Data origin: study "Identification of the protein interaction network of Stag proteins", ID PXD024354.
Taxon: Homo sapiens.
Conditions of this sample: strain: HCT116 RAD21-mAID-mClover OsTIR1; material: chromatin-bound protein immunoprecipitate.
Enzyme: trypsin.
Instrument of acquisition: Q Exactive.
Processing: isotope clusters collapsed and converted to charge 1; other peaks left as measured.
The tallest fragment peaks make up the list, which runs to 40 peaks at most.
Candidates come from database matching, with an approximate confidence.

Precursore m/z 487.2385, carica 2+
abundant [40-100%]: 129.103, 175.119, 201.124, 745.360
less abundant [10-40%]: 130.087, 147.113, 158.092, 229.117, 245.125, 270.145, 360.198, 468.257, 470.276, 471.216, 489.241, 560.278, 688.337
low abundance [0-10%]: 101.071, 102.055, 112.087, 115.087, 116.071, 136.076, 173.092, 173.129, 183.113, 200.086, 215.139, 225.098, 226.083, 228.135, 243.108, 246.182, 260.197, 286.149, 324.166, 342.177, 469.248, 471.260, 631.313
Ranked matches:
- DLGGAAEGGAR: high
Modifications: none | Formula: C38H64N14O16 | Share of listed intensity explained: 58% | Bond coverage: 7 of 10 | Protein: NLR family member X1 (NLRX1, Q86UT6) | Taxon: Homo sapiens | Stretches of unproven order: D1-L2, G8-A10
Peak identities: 102.055 imm E | 112.087 imm R-NH3 | 158.092 y1-NH3 | 175.119 y1 | 201.124 a2 | 228.135 int. LGG | 229.117 b2 | 245.125 y5++ | 286.149 y3-NH3 | 360.198 y4 | 489.241 y5 | 560.278 y6 | 631.313 y7 | 688.337 y8 | 745.360 y9